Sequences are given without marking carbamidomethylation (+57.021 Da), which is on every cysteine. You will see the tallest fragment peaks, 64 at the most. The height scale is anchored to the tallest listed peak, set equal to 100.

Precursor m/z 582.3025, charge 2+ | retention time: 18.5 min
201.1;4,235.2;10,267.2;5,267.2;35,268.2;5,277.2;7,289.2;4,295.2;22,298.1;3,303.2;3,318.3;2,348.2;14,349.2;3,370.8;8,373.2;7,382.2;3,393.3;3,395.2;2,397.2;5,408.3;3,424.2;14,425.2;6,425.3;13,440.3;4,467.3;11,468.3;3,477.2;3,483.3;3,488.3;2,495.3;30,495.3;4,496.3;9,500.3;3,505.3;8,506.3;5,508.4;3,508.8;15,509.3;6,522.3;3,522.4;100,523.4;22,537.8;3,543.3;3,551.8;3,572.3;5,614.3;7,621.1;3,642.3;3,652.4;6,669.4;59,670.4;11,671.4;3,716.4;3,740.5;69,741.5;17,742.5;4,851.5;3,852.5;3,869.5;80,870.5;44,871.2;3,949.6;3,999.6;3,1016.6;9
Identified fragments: y3 +HLR 425.3, y4 +P 522.4, y5 +F 669.4, y6 +A 740.5, y6++ 370.8, y7 +E 869.5, y8 +F 1016.6, y8++ 508.8, b2 +FF 295.2, b3 +E 424.2, b4 +A 495.3, b5 +F 642.3, y3-NH3 408.3, y4-NH3 505.3, y5-NH3 652.4, y7-H2O 851.5, y8-NH3 999.6, b2-H2O 277.2, b4-H2O 477.2, a2 267.2, a4 467.3, a5 614.3, y4 iso1 523.4, y5 iso1 670.4, y6 iso1 741.5, y7 iso1 870.5
What it could be:
1) FFEAFPHLR | 99%
PTMs: none | Elemental formula: C58H78N14O12 | Mass error: -1.6 ppm | Backbone bonds with an ion: 6 of 8 | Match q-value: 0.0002 | Protein match: Vacuolar serine-type carboxypeptidase ATG42 (ATG42, P38109) | Position in protein: 201-209 | Taxon: Saccharomyces cerevisiae | Precursor neutral mass: 1162.590 Da | Specificity: one end was not made by the enzyme

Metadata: The sample comes from Saccharomyces cerevisiae. Sample conditions: strain: BY4741; material: isolated vacuoles; genotype: wild type; time: stationary phase. Protease: trypsin. The fragment scans are low resolution (about ±0.5 m/z).